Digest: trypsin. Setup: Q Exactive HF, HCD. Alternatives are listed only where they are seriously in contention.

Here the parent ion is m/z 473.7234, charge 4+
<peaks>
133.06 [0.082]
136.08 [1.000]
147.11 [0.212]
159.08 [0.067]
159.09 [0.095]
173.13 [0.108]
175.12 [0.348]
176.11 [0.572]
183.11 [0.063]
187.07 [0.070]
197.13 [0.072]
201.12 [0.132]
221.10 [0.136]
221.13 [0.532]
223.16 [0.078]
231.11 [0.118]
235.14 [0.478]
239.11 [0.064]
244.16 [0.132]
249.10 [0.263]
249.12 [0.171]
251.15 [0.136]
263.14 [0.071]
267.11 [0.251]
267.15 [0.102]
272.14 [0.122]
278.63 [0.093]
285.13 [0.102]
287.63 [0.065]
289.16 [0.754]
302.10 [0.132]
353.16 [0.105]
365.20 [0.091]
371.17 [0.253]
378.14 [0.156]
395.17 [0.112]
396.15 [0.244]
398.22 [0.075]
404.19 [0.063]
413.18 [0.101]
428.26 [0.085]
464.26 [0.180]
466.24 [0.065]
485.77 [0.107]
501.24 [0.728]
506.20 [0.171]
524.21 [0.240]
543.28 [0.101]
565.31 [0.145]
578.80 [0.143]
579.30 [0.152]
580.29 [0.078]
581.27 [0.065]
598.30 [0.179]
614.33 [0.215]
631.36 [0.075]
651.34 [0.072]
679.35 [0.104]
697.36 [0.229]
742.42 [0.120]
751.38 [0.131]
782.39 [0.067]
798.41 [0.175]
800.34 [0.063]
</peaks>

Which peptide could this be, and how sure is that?
EHEQLNDQFHIPDNR
Estimated probability: 0.99
Runners-up: n/a

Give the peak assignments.
175.12 y1+; 239.11 a2+; 249.10 b2-H2O+; 267.11 b2+; 272.14 y2-NH3+; 289.16 y2+; 378.14 b3-H2O+; 395.17 internal-HEQ; 396.15 b3+; 398.22 internal-FHI; 404.19 y3+; 501.24 y4+; 506.20 b4-H2O+; 524.21 b4+; 614.33 y5+; 751.38 y6+

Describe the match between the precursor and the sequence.
The error is +1.9 ppm relative to the theoretical m/z of 473.7225.

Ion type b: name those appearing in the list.
b2, b3 and b4.

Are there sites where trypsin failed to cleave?
No, none.

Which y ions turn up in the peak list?
y1, y2, y3, y4, y5 and y6.